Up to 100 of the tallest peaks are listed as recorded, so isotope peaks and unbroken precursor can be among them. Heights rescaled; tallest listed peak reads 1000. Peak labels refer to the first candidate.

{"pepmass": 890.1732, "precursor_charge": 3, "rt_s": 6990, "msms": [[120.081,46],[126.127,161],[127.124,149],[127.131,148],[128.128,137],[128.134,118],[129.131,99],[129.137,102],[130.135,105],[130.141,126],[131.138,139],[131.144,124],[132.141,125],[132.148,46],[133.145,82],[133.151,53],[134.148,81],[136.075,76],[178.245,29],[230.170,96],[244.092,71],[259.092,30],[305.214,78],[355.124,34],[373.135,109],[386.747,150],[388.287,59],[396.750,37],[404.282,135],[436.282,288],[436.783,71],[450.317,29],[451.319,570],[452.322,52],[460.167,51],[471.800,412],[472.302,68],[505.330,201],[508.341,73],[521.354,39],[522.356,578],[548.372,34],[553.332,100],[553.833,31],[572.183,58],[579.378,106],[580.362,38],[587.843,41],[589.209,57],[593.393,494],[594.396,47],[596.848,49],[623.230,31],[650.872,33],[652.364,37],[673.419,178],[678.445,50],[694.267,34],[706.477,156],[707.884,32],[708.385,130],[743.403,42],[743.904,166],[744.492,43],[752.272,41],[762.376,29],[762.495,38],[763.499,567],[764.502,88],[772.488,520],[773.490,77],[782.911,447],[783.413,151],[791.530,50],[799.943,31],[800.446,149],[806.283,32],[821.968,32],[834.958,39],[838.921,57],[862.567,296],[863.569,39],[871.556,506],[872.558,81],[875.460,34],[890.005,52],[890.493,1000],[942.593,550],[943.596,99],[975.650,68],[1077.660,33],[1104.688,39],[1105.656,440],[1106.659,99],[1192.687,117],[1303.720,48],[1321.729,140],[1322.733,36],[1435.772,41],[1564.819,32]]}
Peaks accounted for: 451.319 y1, 522.356 y2, 593.393 y3, 706.477 y4, 763.499 y5, 862.567 y6, 975.650 y7, 1104.688 y8, 404.282 b1, 505.330 b2, 673.419 b4, 772.488 b5, 871.556 b6, 942.593 b7, 1105.656 b8, 1192.687 b9, 1321.729 b10, 1435.772 b11, 1564.819 b12, 1303.720 b10-H2O, 744.492 a5, 1077.660 a8, 244.092 int EN, 259.092 int EE, 355.124 int ENE-H2O, 373.135 int ENE, 460.167 int SENE, 136.075 immonium Y, 305.214 whole tag, 126.127 tag reporter, 127.124 tag reporter, 127.131 tag reporter, 128.128 tag reporter, 128.134 tag reporter, 129.131 tag reporter, 129.137 tag reporter, 130.135 tag reporter, 130.141 tag reporter, 131.138 tag reporter, 131.144 tag reporter, 132.141 tag reporter, 132.148 tag reporter, 133.145 tag reporter, 133.151 tag reporter, 134.148 tag reporter, 452.322 y1 iso1, 594.396 y3 iso1, 764.502 y5 iso1, 773.490 b5 iso1, 863.569 y6 iso1, 872.558 b6 iso1, 943.596 b7 iso1, 1106.659 b8 iso1, 1322.733 b10 iso1
Plausible peptides:
* (tmtpro)-VTPAVVAYSENEEIVGLAAK(tmtpro), 99%
PTMs: a TMTpro tag on the N-terminus and a TMTpro tag on K20
Formula: C108[13C]14H200N24[15N]4O37
Matched intensity: 65%
Protein: Heat shock 70 kDa protein 14 (HSPA14, Q0VDF9)
Protein positions: 34-53
Residues the ladder does not order: P3-A4

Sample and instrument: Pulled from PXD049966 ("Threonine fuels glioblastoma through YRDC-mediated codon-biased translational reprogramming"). Organism: Homo sapiens. Experimental condition: strain: GSC456; material: glioblastoma stem cells; health: glioblastoma; fraction: 04. Enzymatic digestion was performed using trypsin. Fragmentation by HCD; spectra measured on Orbitrap Fusion Lumos.